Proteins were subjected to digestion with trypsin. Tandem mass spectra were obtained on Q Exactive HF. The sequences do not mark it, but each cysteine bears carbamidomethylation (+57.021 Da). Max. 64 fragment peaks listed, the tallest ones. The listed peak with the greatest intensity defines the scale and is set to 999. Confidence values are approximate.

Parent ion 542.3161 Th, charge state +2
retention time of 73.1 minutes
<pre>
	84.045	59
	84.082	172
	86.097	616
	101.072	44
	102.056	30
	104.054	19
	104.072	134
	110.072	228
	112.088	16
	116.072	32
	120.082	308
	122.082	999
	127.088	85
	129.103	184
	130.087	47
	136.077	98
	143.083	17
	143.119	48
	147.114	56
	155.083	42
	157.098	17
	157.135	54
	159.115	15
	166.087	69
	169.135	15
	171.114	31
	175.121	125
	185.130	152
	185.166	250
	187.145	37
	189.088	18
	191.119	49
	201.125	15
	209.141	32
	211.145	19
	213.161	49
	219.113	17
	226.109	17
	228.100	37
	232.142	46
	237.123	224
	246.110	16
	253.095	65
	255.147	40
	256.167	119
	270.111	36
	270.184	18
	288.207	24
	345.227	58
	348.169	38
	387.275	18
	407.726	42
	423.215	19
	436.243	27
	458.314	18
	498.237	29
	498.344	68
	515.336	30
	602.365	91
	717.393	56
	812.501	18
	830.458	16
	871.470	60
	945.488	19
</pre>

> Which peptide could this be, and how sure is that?
LVGPDGSILGR
Chance of being right: 0.99

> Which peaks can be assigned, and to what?
y1 at 175.121, y2 at 232.142, y3 at 345.227, y4 at 458.314, y6 at 602.365, y7 at 717.393, y8^2 at 407.726, y9 at 871.470, y9^2 at 436.243, b2 at 213.161, b3 at 270.184, a2 at 185.166, internal GPD at 270.111, immonium L/I at 86.097, immonium R-NH3 at 112.088

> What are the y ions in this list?
y1, y2, y3, y4, y6, y7, y8 and y9.

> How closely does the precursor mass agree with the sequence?
The calculated m/z equals 542.3115; accordingly, the error equals +8.5 ppm.

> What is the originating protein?
Cuticle protein (IscW_ISCW001652, B7P4Q3, Ixodes scapularis), residues 147 to 157.

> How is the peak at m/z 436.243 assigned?
Ion y9^2 is the peak at m/z 436.243: the last 9 residues (GPDGSILGR), charge 2+.